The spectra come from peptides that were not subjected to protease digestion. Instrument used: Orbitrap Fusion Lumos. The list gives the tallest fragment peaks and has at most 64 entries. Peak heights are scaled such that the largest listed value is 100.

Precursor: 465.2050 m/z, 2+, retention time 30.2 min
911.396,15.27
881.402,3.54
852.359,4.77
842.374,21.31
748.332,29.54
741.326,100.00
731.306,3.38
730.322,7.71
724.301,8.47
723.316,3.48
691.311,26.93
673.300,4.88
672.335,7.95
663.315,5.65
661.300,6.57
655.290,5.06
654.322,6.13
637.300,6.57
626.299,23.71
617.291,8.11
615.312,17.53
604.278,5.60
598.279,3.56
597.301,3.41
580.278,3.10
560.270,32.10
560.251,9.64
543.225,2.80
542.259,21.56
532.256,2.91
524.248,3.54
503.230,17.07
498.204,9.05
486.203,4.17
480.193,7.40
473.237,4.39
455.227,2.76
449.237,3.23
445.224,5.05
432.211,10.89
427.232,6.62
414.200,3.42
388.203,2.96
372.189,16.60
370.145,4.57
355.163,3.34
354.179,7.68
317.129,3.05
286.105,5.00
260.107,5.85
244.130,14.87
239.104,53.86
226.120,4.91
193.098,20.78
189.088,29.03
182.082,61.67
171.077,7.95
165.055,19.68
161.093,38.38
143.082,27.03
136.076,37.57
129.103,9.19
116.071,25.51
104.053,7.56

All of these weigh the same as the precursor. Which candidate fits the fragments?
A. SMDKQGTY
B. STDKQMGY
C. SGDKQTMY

Choice B (STDKQMGY). Ion types: b and y; matched: 3 for A, 12 for B and 4 for C.

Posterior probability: 0.99
Marked peaks: 741.326 [y6] | 182.082 [y1] | 239.104 [y2] | 161.093 [a2] | 136.076 [imm Y] | 560.270 [b5] | 748.332 [b7] | 189.088 [b2] | 691.311 [b6] | 626.299 [y5] | 542.259 [b5-H2O] | 842.374 [y7] | 503.230 [internal DKQM] | 372.189 [internal DKQ] | 244.130 [internal DK] | 432.211 [b4] | 498.204 [y4] | 724.301 [y6-NH3] | 171.077 [b2-H2O] | 730.322 [b7-H2O] | 104.053 [imm M] | 480.193 [y4-H2O] | 260.107 [internal QM] | 663.315 [a6] | 445.224 [internal KQMG] | 286.105 [b3-H2O] | 673.300 [b6-H2O] | 370.145 [y3] | 473.237 [internal TDKQ] | 723.316 [y6-H2O] | 414.200 [b4-H2O] | 731.306 [b7-NH3] | 317.129 [internal QMG] | 388.203 [internal KQM]